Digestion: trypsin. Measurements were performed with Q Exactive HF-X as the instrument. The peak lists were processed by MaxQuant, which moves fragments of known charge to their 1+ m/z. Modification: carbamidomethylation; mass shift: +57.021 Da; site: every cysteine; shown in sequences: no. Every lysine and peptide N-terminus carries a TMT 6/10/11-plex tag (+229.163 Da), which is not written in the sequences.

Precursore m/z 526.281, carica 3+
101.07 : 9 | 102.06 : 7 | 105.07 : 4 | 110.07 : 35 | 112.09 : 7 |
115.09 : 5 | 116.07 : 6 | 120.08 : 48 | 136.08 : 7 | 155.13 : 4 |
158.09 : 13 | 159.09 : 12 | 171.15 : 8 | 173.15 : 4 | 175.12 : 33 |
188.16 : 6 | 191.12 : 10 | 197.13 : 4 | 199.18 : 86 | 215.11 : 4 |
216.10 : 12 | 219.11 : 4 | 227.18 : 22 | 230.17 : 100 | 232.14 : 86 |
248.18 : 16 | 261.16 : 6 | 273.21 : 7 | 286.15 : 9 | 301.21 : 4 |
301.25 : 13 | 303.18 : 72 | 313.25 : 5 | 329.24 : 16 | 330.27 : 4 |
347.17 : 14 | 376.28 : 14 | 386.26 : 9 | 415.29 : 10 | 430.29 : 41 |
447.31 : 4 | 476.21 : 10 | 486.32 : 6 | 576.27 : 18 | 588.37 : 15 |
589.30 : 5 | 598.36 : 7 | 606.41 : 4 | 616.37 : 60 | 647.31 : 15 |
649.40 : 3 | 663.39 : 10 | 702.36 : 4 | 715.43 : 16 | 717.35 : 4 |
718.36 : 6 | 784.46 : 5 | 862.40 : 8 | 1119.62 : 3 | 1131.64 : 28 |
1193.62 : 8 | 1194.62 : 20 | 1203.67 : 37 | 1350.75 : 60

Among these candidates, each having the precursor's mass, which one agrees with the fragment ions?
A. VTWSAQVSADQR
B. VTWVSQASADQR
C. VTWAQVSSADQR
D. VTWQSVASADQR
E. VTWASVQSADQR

It's B: VTWVSQASADQR.

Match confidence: near certain
Fragment matches: 101.07 imm. Q, 112.09 imm. R-NH3, 158.09 y1-NH3+, 159.09 imm. W, 175.12 y1+, 230.17 tag ion, 286.15 y2-NH3+, 301.25 a1+, 303.18 y2+, 329.24 b1+, 430.29 b2+, 576.27 y5+, 588.37 a3+, 598.36 b3-H2O+, 616.37 b3+, 647.31 y6+, 715.43 b4+, 784.46 b5-H2O+, 862.40 y8+